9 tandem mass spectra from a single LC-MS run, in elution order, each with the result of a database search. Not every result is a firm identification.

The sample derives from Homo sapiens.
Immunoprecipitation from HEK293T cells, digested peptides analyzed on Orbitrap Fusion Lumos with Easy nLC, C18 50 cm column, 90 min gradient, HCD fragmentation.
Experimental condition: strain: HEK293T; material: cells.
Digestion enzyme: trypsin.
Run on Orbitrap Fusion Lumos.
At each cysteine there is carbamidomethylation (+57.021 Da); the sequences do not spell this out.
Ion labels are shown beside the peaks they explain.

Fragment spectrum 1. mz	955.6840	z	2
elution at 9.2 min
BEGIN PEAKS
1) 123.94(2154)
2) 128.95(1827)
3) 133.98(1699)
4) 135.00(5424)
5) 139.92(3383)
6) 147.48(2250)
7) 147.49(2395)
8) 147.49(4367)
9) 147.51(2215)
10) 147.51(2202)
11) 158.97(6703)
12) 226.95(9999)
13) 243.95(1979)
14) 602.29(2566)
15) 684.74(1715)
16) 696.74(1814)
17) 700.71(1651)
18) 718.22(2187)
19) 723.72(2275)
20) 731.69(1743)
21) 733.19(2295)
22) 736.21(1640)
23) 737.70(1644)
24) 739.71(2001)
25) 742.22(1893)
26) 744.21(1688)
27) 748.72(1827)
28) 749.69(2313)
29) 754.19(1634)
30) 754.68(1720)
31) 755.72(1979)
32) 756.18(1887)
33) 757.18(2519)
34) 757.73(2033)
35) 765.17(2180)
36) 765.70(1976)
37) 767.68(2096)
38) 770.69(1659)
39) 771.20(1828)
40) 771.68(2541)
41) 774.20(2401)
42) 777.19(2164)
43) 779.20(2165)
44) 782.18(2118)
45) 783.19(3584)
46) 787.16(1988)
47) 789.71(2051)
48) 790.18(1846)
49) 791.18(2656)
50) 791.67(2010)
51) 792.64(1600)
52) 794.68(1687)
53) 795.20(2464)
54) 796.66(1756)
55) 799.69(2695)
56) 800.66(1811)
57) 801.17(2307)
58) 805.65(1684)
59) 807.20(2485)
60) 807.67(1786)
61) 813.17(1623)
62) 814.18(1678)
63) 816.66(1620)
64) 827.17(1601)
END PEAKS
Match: unknown
Measured neutral mass: 1909.353 Da

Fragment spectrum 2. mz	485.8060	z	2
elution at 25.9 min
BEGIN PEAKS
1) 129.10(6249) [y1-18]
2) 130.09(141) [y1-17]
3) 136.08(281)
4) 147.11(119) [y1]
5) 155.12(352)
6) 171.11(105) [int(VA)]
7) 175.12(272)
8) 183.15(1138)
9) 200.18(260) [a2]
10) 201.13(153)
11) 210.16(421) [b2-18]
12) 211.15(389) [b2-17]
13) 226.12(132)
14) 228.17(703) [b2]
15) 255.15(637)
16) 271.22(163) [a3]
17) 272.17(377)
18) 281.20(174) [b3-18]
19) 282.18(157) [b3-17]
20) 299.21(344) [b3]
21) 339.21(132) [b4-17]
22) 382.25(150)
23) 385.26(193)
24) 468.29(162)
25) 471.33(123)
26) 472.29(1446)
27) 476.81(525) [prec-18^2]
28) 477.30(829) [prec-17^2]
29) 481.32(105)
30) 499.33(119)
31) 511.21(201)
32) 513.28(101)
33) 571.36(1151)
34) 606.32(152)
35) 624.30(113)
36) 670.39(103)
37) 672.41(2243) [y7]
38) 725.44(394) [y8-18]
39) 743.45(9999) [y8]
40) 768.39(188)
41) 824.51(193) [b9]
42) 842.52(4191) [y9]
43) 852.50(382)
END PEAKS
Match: KVAGAATPKK
Probability correct: 0.90
Precursor error: +0.3 ppm
Measured neutral mass: 969.597 Da

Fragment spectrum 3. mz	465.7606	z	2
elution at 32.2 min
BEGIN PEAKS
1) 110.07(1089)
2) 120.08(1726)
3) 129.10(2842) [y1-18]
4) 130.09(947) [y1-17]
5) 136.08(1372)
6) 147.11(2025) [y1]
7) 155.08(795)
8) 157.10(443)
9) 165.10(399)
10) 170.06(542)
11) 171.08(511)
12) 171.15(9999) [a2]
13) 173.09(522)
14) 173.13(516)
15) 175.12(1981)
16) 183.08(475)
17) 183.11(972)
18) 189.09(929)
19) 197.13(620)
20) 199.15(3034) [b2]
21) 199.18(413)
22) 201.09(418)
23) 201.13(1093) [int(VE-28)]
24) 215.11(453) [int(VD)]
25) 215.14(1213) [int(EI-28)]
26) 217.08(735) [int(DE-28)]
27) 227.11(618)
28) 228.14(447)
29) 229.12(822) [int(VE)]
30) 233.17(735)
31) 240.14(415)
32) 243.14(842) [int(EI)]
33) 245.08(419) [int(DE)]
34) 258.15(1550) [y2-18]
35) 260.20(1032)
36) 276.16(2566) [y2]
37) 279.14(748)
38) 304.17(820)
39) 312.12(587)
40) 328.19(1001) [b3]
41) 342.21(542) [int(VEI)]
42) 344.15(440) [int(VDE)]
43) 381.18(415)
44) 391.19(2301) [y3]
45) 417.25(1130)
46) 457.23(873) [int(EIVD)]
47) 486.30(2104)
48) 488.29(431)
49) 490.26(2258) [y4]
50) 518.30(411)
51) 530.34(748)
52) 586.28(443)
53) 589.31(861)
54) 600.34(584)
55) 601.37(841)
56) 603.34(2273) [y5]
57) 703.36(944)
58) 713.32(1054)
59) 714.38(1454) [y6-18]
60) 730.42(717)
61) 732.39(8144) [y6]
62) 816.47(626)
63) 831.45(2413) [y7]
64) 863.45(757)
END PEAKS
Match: VVEIVDEK
Probability correct: 0.99
Precursor error: -0.3 ppm
Measured neutral mass: 929.507 Da

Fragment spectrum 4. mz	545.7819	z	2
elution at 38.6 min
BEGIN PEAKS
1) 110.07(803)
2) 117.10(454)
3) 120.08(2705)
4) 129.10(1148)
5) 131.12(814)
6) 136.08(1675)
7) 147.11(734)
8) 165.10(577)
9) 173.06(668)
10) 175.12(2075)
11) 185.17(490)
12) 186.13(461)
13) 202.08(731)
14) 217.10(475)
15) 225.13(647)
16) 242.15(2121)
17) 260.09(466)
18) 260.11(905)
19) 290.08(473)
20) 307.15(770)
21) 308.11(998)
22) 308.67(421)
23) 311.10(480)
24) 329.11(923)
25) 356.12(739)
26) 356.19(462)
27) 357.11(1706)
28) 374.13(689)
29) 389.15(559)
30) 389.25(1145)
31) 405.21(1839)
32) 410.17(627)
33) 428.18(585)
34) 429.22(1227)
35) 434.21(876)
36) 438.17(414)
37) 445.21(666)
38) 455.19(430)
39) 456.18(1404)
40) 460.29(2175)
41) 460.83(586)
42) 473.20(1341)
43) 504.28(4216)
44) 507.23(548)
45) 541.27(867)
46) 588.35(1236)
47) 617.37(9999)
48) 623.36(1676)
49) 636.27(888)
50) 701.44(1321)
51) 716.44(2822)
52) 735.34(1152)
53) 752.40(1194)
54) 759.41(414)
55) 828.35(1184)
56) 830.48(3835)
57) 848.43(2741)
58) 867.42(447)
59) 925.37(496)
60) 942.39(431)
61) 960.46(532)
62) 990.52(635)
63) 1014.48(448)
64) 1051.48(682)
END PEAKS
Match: no confident match
Measured neutral mass: 1089.549 Da

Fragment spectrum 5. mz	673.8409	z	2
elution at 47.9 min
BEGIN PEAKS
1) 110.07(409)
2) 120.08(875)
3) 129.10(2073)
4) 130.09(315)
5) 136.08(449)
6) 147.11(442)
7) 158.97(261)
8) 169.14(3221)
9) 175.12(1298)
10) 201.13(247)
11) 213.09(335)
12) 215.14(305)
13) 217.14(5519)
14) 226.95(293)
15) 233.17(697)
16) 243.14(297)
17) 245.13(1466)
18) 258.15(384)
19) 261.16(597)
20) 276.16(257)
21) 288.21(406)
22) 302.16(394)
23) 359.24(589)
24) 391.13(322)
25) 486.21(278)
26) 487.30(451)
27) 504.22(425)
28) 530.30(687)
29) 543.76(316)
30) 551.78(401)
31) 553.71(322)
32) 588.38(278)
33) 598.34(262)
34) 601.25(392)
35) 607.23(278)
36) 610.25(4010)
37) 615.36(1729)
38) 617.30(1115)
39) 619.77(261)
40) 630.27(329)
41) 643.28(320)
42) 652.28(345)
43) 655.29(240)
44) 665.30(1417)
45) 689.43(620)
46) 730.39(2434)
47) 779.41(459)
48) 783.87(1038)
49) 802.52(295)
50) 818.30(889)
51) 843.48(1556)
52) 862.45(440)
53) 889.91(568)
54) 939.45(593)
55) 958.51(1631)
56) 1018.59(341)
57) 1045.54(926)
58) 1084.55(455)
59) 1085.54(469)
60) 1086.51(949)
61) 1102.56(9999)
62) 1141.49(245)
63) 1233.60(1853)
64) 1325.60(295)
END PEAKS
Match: unassigned
Measured neutral mass: 1345.667 Da

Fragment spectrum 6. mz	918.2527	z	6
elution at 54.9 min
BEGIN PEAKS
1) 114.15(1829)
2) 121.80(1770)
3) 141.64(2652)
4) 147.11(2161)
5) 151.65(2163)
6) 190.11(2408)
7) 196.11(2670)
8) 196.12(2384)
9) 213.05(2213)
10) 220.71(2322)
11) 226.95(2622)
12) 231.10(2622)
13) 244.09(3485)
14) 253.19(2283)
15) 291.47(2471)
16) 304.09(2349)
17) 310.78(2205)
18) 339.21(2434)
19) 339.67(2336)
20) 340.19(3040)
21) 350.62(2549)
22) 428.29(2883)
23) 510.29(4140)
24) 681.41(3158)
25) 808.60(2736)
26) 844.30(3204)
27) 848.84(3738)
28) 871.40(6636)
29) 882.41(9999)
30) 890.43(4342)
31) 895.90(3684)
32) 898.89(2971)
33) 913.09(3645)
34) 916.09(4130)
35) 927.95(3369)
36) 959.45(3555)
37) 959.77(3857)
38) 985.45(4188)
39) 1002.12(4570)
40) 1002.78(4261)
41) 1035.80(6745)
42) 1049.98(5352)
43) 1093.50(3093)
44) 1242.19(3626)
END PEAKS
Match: unknown
Measured neutral mass: 5503.473 Da

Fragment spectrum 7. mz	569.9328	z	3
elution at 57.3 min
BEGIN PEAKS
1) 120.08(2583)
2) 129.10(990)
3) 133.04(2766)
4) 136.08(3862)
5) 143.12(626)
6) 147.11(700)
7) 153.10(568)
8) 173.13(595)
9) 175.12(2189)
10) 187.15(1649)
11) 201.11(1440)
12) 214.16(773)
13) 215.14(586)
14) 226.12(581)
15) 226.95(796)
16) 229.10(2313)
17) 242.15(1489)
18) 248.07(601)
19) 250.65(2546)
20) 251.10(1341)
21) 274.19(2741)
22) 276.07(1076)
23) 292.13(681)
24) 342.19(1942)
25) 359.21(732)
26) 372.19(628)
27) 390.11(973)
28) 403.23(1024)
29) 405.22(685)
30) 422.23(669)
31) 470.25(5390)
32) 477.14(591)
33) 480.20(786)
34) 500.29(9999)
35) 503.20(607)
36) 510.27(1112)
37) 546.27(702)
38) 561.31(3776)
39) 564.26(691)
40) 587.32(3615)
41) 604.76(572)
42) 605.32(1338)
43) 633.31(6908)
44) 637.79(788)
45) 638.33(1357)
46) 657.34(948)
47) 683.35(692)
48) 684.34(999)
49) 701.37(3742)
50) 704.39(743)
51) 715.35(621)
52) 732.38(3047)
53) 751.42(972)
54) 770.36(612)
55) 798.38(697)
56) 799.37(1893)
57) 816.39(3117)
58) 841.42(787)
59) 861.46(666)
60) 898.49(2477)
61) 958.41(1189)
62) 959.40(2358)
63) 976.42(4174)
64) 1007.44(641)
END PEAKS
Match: unknown
Measured neutral mass: 1706.777 Da

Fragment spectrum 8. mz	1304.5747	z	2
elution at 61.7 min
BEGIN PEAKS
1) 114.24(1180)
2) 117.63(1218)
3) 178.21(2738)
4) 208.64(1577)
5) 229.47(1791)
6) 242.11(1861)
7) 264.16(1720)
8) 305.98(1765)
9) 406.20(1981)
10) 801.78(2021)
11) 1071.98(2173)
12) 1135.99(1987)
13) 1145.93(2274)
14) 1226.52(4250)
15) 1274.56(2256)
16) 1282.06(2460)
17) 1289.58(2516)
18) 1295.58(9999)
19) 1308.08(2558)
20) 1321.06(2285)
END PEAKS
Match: unknown
Measured neutral mass: 2607.135 Da

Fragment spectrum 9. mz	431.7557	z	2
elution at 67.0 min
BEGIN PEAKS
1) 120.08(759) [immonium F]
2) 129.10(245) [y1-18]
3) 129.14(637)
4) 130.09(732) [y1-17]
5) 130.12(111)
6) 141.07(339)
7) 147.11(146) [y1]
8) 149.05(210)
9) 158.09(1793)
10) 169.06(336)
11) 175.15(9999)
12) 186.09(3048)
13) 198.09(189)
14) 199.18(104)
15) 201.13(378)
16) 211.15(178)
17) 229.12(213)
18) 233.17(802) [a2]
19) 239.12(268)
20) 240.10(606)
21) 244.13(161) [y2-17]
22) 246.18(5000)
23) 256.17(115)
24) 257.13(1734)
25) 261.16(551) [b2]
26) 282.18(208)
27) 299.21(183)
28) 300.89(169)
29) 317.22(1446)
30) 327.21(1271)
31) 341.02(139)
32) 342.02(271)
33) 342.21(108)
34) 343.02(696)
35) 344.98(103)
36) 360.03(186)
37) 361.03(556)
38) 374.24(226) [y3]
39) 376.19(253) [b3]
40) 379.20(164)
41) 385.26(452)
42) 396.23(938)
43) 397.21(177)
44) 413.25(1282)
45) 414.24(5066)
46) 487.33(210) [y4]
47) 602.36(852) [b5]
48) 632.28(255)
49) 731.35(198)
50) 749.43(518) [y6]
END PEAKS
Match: LFDLLNK
Probability correct: 0.90
Precursor error: +1.0 ppm
Measured neutral mass: 861.497 Da